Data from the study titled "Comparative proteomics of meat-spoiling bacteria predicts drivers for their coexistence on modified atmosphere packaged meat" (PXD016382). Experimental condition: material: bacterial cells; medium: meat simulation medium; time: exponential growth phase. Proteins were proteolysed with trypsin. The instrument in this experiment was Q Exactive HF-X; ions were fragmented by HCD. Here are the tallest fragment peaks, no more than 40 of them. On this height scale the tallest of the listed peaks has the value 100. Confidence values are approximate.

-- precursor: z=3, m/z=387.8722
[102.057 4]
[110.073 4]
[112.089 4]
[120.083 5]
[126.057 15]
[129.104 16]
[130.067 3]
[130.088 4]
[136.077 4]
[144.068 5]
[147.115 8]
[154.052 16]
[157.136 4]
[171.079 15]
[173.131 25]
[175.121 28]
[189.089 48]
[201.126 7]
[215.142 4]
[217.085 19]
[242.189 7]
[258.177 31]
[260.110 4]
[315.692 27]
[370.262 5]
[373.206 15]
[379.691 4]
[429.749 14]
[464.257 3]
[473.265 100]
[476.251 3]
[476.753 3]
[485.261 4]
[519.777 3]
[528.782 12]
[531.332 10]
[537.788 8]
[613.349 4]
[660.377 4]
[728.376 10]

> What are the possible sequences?
SESLDDALRR
P(correct): 0.99
Alternatives: n/a

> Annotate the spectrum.
102.057: immonium E
112.089: immonium R-NH3
173.131: internal-SL-CO
175.121: y1+
189.089: a2+
201.126: internal-SL
217.085: b2+
258.177: y4++
315.692: y5++
373.206: y6++
429.749: y7++
464.257: y8-H2O++
473.265: y8++
528.782: y9-H2O++
537.788: y9++
613.349: y5-NH3+
728.376: y6-NH3+

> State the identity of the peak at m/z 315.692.
That's y5++ at m/z 315.692, in other words the last 5 residues (DALRR), charge 2+.